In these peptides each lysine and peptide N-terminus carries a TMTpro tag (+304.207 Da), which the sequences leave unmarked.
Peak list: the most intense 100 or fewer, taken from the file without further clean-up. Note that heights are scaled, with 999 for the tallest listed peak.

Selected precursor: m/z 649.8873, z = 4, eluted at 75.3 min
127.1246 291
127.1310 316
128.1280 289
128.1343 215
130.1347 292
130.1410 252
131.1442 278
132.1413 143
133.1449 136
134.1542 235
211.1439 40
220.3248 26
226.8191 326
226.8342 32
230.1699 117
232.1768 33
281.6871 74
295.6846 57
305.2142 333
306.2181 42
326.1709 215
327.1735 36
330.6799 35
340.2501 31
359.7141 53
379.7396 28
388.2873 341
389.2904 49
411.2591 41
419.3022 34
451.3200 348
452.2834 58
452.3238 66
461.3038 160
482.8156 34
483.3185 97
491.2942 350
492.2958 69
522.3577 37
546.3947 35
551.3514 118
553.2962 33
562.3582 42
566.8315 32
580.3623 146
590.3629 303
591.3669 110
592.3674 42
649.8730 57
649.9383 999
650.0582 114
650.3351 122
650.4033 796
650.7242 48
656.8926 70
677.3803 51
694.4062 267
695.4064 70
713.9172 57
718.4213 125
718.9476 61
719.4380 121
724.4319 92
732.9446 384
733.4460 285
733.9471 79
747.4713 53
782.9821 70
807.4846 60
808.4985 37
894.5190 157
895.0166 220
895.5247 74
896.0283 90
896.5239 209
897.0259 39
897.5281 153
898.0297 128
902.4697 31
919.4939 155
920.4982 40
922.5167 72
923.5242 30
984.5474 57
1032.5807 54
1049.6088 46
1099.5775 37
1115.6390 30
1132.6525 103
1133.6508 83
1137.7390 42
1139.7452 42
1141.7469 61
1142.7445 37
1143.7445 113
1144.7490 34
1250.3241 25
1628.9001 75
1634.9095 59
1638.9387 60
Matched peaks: 451.3200 y1 +K; 580.3623 y2 +E; 694.4062 y3 +N; 807.4846 y4 +I; 922.5167 y5 +D; 1132.6525 y7 +PL; 566.8315 y7(2+); 782.9821 y8(2+) +K; 491.2942 b1 +W; 590.3629 b2 +V; 718.4213 b3 +Q; 919.4939 b5 +SN; 1032.5807 b6 +L; 732.9446 b7(2+) +K; 677.3803 y3-NH3; 902.4697 b5-NH3; 724.4319 b7-NH3(2+); 211.1439 int. PL; 326.1709 int. PLD; 546.3947 int. LK; 553.2962 int. PLDIN; 747.4713 int. SNLK; 305.2142 cleaved tag; 127.1246 tag reporter; 127.1310 tag reporter; 128.1280 tag reporter; 128.1343 tag reporter; 130.1347 tag reporter; 130.1410 tag reporter; 131.1442 tag reporter; 132.1413 tag reporter; 133.1449 tag reporter; 134.1542 tag reporter; 306.2181 cleaved tag iso1; 327.1735 int. PLD iso1; 452.3238 y1 iso1; 492.2958 b1 iso1; 591.3669 b2 iso1; 592.3674 b2 iso2; 695.4064 y3 iso1; 733.4460 b7(2+) iso1; 733.9471 b7(2+) iso2; 920.4982 b5 iso1; 923.5242 y5 iso1; 1133.6508 y7 iso1
Top hit: WVQSNLKPLDINEK
Match probability: 0.99
Modified residues: only the fixed ones
Precursor neutral mass: 2595.520 Da
Order not fixed by the main ion series: S4-N5, P8-L9

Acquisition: Peptides were produced with trypsin as the protease. The instrument in this experiment was Orbitrap Fusion Lumos.